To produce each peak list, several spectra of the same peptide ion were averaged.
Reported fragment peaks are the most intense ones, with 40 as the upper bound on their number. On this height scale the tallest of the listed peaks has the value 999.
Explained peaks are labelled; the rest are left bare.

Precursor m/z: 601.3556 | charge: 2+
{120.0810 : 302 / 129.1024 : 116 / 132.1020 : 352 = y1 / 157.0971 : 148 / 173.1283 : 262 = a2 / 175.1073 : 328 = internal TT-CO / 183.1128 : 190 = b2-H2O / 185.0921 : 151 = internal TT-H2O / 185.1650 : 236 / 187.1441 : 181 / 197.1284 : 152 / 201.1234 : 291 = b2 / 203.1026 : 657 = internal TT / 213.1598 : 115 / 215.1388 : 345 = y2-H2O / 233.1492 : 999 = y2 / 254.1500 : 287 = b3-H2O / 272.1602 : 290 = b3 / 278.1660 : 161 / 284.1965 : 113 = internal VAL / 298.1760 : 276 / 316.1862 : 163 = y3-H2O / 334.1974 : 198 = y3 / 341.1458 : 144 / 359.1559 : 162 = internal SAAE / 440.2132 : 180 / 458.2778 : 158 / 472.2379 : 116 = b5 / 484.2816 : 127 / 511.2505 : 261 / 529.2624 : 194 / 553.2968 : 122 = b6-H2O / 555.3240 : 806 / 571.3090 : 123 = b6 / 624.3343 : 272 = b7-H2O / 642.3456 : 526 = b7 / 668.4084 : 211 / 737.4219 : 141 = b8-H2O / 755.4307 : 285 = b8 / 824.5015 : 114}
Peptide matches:
#1 LSAAEVALITTL 99%
Modifications: none
Molecular formula: C54H96N12O18
Intensity explained: 62%
Protein match: UPF0502 protein YceH (yceH, P29217)

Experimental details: The sample under study is from Escherichia coli. Fragmented using HCD.